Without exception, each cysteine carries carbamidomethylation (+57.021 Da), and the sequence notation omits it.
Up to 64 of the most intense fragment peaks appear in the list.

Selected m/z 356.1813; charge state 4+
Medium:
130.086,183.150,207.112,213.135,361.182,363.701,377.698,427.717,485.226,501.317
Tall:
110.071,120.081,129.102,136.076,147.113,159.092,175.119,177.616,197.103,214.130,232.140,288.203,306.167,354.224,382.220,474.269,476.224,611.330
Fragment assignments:
m/z 175.119: y1 +R
m/z 232.140: y2 +G
m/z 361.182: y3 +E
m/z 474.269: y4 +L
m/z 611.330: y5 +H
m/z 306.167: y5²⁺
m/z 427.717: y7²⁺ +GW
m/z 485.226: y8²⁺ +D
m/z 214.130: b2 +GR
m/z 382.220: b4 +PA
m/z 476.224: y8-H2O²⁺
m/z 197.103: b2-NH3
m/z 354.224: a4
m/z 110.071: immonium H
m/z 159.092: immonium W
Putative peptide: GRPAADGWHLEGR - 99%
PTMs: none
Theoretical neutral mass: 1420.6960 Da
Share of listed intensity explained: 62%
Bonds covered: 9 of 12
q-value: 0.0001
Protein's organism: Pseudomonas putida
Neutral mass: 1420.696 Da

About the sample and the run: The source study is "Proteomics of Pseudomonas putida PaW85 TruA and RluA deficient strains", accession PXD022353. Sampled organism(s): Pseudomonas putida KT2440. Sample details: strain: PaW85 (KT2440 isogenic); material: whole cells; genotype: truA deletion; medium: M9 glucose + casamino acids; time: mid-log phase. Digestion was done with trypsin. Acquisition was done on LTQ Orbitrap XL.